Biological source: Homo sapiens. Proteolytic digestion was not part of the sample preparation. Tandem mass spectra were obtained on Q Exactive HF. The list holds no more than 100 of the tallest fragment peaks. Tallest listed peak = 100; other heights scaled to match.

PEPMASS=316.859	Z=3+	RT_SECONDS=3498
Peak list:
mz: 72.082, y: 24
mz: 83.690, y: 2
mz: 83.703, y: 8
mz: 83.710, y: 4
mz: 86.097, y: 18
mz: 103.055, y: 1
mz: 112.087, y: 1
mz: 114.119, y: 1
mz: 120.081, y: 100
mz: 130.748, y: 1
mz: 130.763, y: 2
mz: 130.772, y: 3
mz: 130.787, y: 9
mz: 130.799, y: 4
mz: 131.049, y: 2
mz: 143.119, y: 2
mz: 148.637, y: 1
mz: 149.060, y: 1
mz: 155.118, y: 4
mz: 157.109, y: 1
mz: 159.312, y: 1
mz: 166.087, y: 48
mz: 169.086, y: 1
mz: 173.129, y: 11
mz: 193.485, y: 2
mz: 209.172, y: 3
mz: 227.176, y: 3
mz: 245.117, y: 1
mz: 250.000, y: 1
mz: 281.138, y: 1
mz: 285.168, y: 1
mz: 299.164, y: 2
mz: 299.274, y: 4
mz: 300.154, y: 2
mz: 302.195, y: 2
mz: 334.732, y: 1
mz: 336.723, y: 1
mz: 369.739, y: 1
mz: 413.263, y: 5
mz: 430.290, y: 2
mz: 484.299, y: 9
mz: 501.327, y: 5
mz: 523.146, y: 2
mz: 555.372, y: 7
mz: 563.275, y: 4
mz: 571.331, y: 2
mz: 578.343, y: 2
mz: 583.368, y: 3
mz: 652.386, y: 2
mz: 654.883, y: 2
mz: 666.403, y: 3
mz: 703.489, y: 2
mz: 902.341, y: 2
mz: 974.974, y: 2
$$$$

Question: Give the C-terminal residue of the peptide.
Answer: F (phenylalanine).

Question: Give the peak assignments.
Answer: y1 166.087; b2 285.168; b3 413.263; b4 484.299; b5 583.368; b6-H2O 652.386; a5 555.372; V immonium 72.082; L/I immonium 86.097; R-NH3 immonium 112.087; F immonium 120.081

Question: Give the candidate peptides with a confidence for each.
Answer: RQKAVSLF
Chance of being right: 99%

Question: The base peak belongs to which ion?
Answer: The ion observed at m/z 120.081 is F immonium. It represents the immonium ion of phenylalanine.

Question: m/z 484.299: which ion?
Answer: At m/z 484.299: b4, corresponding to the first 4 residues (RQKA), charge 1+.

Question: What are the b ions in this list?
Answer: b2, b3, b4 and b5.

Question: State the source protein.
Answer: Interferon alpha-inducible protein 6 (IFI6, P09912), residues 2 to 9.